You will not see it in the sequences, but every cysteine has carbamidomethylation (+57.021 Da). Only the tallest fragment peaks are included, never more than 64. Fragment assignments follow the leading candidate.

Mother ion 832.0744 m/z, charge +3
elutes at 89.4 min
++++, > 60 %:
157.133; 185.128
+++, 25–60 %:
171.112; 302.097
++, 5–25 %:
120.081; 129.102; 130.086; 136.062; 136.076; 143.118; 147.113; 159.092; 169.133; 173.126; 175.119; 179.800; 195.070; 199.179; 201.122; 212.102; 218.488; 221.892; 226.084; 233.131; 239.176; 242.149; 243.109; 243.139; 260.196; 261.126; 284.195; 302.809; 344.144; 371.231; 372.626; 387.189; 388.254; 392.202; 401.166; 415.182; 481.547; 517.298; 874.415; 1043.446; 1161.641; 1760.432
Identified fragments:
ion	m/z
y1 +K	147.113
y2 +I	260.196
y3 +Q	388.254
y4 +E	517.298
y7 +NQD	874.415
b2 +LA	185.128
b3 +V	284.195
y1-H2O	129.102
y1-NH3	130.086
y3-NH3	371.231
a2	157.133
int. AVA	242.149
int. ADD	302.097
int. DDI	344.144
int. VADD	401.166
int. ADDI	415.182
Likeliest peptide: LAVADDIIENHDNSLNQDEQIK
How sure: fairly high
Other possibilities: n/a
Explained intensity: 52%; Bonds covered: 7 of 21; From protein: Dephospho-CoA kinase (coaE, B4F0Z4); Organism: Proteus mirabilis; Measured neutral mass: 2493.201 Da; Order not shown by the fragments: L1-A2, A4-L15, N16-D18

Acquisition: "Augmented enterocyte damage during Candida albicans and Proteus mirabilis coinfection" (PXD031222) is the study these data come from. Species in the dataset: Candida albicans and Proteus mirabilis HI4320. The study asks why coinfection of enterocytes with Candida albicans and Proteus mirabilis causes more host cell damage than either microbe alone. For proteomics, P. mirabilis was grown in plain cell culture medium (KBM) or in Candida-conditioned KBM (CCM) for 5 h. Bacterial pellets (proteome) and supernatants (secretome) were analysed to compare hemolysin HpmA abundance. Recorded for this sample: strain: HI4320; medium: KBM cell culture medium; treatment: none (unconditioned medium); time: 5 h. Digestion was done with trypsin. Instrument of acquisition: Q Exactive HF.